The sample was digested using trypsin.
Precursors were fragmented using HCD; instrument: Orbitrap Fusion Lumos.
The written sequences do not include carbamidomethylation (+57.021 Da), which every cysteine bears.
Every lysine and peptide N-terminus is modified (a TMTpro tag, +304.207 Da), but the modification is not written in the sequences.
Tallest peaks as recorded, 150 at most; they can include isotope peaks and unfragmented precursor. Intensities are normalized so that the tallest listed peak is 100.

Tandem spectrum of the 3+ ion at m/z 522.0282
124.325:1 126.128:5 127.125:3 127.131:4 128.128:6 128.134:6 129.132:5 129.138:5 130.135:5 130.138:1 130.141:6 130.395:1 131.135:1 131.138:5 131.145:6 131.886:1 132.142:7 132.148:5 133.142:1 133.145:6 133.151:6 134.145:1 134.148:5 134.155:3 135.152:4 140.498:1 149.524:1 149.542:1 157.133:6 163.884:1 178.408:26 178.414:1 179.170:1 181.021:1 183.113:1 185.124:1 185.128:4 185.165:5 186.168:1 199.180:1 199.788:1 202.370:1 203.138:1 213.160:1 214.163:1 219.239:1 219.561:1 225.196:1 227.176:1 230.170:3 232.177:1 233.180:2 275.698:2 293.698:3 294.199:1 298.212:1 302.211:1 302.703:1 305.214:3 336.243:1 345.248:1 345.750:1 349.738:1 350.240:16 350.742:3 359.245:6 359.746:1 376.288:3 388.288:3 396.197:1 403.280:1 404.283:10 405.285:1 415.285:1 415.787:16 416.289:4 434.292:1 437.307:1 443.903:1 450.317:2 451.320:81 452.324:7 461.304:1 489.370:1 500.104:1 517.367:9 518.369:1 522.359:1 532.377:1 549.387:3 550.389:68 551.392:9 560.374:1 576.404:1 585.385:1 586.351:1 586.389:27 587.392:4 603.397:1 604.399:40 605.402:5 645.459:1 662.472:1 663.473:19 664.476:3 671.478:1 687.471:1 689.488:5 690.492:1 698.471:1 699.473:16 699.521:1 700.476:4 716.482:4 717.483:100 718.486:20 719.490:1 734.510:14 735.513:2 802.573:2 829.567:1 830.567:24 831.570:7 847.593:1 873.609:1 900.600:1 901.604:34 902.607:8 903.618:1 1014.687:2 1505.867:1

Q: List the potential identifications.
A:
1. VLSLLALVK	0.99

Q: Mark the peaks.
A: reporter ion 126.128 | reporter ion 127.125 | reporter ion 127.131 | reporter ion 128.128 | reporter ion 128.134 | reporter ion 129.132 | reporter ion 129.138 | reporter ion 130.135 | reporter ion 130.138 | reporter ion 130.141 | reporter ion 131.135 | reporter ion 131.138 | reporter ion 131.145 | reporter ion 132.142 | reporter ion 132.148 | reporter ion 133.142 | reporter ion 133.145 | reporter ion 133.151 | reporter ion 134.145 | reporter ion 134.148 | reporter ion 134.155 | reporter ion 135.152 | internal LA-CO 157.133 | internal LA 185.128 | internal LV-CO 185.165 | internal LV-CO isotope 186.168 | internal LL-CO 199.180 | internal LV 213.160 | internal LV isotope 214.163 | internal LL 227.176 | y2++ 275.698 | internal LLA 298.212 | tag ion 305.214 | y4-NH3++ 359.245 | y4-NH3++ isotope 359.746 | a1+ 376.288 | b1+ 404.283 | b1+ isotope 405.285 | y5-NH3++ 415.787 | y5-NH3++ isotope 416.289 | y1-NH3+ 434.292 | y1+ 451.320 | y1+ isotope 452.324 | a2+ 489.370 | b2+ 517.367 | b2+ isotope 518.369 | y2-H2O+ 532.377 | y2+ 550.389 | y2+ isotope 551.392 | a3+ 576.404 | b3-H2O+ 586.389 | b3-H2O+ isotope 587.392 | b3+ 604.399 | b3+ isotope 605.402 | y3-H2O+ 645.459 | y3+ 663.473 | y3+ isotope 664.476 | a4+ 689.488 | a4+ isotope 690.492 | b4-H2O+ 699.473 | b4-H2O+ isotope 700.476 | b4+ 717.483 | b4+ isotope 718.486 | b4+ 2nd isotope 719.490 | y4+ 734.510 | y4+ isotope 735.513 | a5+ 802.573 | b5+ 830.567 | b5+ isotope 831.570 | y5+ 847.593 | a6+ 873.609 | b6+ 901.604 | b6+ isotope 902.607 | b6+ 2nd isotope 903.618 | b7+ 1014.687